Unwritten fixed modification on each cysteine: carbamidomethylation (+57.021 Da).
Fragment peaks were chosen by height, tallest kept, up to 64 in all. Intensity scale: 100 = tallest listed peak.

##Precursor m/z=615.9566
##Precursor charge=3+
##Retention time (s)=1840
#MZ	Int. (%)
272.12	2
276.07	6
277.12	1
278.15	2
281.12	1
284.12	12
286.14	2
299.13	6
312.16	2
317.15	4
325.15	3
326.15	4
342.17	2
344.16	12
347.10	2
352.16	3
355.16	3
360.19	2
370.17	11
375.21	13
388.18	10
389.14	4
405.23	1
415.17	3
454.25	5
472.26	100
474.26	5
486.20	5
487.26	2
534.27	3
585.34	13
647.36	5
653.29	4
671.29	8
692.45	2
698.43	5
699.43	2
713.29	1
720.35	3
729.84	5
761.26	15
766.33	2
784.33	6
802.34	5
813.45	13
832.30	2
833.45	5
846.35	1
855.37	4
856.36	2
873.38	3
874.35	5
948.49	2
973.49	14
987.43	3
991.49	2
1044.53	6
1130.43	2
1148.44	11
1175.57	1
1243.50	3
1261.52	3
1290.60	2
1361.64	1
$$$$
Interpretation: ASGTAPADMACDLLPPMK [99%]
Modified residues: only the fixed ones; Monoisotopic mass: 1844.8471 Da; Error: +0.5 ppm; Share of listed intensity explained: 76%; Bonds covered: 13 of 17; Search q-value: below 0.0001; Organism: Myxococcus xanthus; Residues the ladder does not order: A1-T4, M17-K18
Annotated peaks: y2 = 278.15, y3 = 375.21, y4 = 472.26, y5 = 585.34, y6 = 698.43, y7 = 813.45, y8 = 973.49, y9 = 1044.53, y10 = 1175.57, y11 = 1290.60, y12 = 1361.64, y13++ = 729.84, b4 = 317.15, b5 = 388.18, b8 = 671.29, b9 = 802.34, b10 = 873.38, b12 = 1148.44, b13 = 1261.52, y4-H2O = 454.25, b4-H2O = 299.13, b5-H2O = 370.17, b8-H2O = 653.29, b9-H2O = 784.33, b10-H2O = 855.37, b12-H2O = 1130.43, b13-H2O = 1243.50, a5 = 360.19, CD internal = 276.07, PAD internal = 284.12, PPM internal = 326.15, ACD internal = 347.10, APAD internal = 355.16, PADM internal = 415.17, PADMA internal = 486.20

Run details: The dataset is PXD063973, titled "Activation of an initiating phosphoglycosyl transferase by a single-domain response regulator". Sample from Myxococcus xanthus DK 1622. Sample conditions: strain: DK1622 background; material: cells. Digestion protease: trypsin. How were the spectra acquired? On Orbitrap Exploris 480, using HCD.